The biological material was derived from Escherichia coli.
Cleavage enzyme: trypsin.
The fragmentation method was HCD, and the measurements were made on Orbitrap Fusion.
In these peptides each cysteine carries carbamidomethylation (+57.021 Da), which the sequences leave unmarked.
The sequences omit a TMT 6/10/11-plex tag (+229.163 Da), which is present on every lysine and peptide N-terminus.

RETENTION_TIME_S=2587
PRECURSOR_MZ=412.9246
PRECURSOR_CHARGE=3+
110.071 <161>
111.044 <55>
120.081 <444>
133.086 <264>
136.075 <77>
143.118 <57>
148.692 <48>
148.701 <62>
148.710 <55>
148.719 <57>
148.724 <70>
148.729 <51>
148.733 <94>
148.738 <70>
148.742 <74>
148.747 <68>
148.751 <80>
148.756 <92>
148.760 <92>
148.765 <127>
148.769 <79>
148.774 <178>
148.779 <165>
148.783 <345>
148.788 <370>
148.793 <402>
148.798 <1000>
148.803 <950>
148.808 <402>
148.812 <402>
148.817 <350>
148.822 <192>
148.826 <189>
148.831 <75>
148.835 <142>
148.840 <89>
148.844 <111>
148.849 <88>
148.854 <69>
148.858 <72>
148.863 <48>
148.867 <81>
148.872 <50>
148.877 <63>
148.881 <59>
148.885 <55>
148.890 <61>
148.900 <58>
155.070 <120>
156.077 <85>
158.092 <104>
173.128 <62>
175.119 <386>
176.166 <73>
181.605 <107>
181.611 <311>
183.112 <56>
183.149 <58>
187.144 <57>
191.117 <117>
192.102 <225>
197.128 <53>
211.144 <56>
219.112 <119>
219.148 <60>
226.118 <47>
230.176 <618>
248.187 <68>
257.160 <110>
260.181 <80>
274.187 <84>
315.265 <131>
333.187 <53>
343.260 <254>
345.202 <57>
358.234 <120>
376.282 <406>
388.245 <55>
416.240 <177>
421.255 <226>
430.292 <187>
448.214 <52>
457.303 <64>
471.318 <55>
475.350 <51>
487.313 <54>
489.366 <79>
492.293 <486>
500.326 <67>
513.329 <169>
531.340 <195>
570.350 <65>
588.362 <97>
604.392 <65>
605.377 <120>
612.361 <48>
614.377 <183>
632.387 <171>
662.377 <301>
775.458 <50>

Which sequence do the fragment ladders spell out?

Precursor (3+) at m/z 412.9246: neutral mass 1235.752 Da.

y series from the C-terminal end, starting value H2O + H+ (19.018):
y1 175.119: +156.101 = R
y2 274.187: +99.068 = V
y3 421.255: +147.068 = F
y4 492.293: +71.038 = A
y5 605.377: +113.084 = L/I
From the final y ion to the whole peptide (MH+): 631.38 = an unread stretch

From the N-terminus, the b series, with one proton (1.007) as its origin:
b1 343.260: +342.253 = L/I with the terminal +229.16
b2 430.292: +87.032 = S
b3 531.340: +101.048 = T
b4 632.387: +101.047 = T

The peptide assignment is ISTTIAFVR, for which the calculated mass is 1235.744 Da. Telling L from I takes more than these masses.

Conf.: 0.99
Matched peaks:
mz,ion
120.08,imm F
158.09,y(1)-NH3
175.12,y(1)
257.16,y(2)-NH3
274.19,y(2)
315.27,a(1)
343.26,b(1)
345.20,y(6)-NH3^2
421.26,y(3)
430.29,b(2)
492.29,y(4)
513.33,b(3)-H2O
531.34,b(3)
588.36,y(5)-NH3
605.38,y(5)
614.38,b(4)-H2O
632.39,b(4)